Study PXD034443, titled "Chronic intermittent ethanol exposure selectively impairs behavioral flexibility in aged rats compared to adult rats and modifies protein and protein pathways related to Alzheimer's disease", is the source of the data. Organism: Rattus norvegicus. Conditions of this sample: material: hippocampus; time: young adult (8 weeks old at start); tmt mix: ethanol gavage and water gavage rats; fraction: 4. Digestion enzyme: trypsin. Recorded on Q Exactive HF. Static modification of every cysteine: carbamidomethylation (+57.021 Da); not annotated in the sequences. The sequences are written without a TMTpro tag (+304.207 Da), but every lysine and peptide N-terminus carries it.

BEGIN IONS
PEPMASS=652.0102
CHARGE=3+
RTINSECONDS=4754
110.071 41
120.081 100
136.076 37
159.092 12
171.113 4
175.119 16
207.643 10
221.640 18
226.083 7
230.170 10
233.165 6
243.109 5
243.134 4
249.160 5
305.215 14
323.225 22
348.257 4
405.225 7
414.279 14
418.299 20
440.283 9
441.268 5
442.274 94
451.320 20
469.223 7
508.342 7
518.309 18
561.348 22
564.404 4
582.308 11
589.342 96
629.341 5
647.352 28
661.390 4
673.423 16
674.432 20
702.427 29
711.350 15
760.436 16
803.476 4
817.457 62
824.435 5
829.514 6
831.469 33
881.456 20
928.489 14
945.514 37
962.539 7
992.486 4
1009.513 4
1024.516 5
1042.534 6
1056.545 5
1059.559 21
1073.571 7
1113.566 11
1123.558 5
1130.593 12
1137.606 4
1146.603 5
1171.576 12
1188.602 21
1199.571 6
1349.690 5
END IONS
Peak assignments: 175.119 [y(1)+]; 469.223 [y(3)+]; 582.308 [y(4)+]; 711.350 [y(5)+]; 824.435 [y(6)+]; 881.456 [y(7)+]; 1009.513 [y(8)+]; 1123.558 [y(9)+]; 442.274 [b(1)+]; 221.640 [b(1)++]; 589.342 [b(2)+]; 702.427 [b(3)+]; 831.469 [b(4)+]; 945.514 [b(5)+]; 1073.571 [b(6)+]; 1130.593 [b(7)+]; 405.225 [y(3)-CH4SO+]; 518.309 [y(4)-CH4SO+]; 647.352 [y(5)-CH4SO+]; 760.436 [y(6)-CH4SO+]; 817.457 [y(7)-CH4SO+]; 992.486 [y(8)-NH3+]; 1059.559 [y(9)-CH4SO+]; 1188.602 [y(10)-CH4SO+]; 928.489 [b(5)-NH3+]; 1056.545 [b(6)-NH3+]; 1113.566 [b(7)-NH3+]; 414.279 [a(1)+]; 561.348 [a(2)+]; 674.432 [a(3)+]; 803.476 [a(4)+]; 171.113 [int GL]; 243.109 [int NQ]; 243.134 [int IE]; 110.071 [imm(H)]; 120.081 [imm(F)]; 305.215 [tag ion]
Sequence: HFIENQGLELFM[+15.9949]R
Conf.: secure
Modifications: oxidation on M12; Formula: C82[13C]7H137N21[15N]2O24S; Theoretical neutral mass: 1953.0103 Da; Share of listed intensity explained: 76%; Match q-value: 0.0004; Protein: Zyg-11 family member B, cell cycle regulator (Zyg11b, F1M8P2); Protein positions: 534-546; Taxon: Rattus norvegicus; Measured neutral mass: 1953.009 Da; Stretches of unproven order: F11-M12